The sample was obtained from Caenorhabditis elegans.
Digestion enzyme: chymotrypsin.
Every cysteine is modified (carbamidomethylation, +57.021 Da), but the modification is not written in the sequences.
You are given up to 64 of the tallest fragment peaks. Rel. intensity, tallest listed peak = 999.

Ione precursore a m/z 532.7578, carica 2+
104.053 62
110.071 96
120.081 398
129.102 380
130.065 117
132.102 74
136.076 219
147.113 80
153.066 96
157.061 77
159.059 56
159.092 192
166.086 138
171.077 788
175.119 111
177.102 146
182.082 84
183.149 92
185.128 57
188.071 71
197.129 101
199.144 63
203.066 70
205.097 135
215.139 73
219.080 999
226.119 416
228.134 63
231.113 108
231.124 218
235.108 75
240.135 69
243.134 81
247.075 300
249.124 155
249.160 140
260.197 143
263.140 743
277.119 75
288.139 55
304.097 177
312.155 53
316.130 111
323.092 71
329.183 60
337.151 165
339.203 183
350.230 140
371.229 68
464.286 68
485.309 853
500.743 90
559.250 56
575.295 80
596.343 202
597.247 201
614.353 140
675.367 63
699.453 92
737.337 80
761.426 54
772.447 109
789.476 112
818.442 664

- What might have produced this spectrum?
  #1 DMGFEPQIK [secure, 99%]

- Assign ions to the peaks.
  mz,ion
104.053,immonium M
120.081,immonium F
129.102,y1-H2O
147.113,y1
219.080,a2
247.075,b2
260.197,y2
304.097,b3
339.203,int(PQI)
371.229,y3-NH3
485.309,y4
596.343,y5-H2O
614.353,y5
761.426,y6
818.442,y7

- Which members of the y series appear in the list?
  y1, y2, y4, y5, y6 and y7.

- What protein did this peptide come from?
  RNA helicase (ddx-17, Q9XUW5), residues 290 to 298.

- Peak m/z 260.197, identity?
  The signal at m/z 260.197 is annotated y2: the last 2 residues (IK), charge 1+.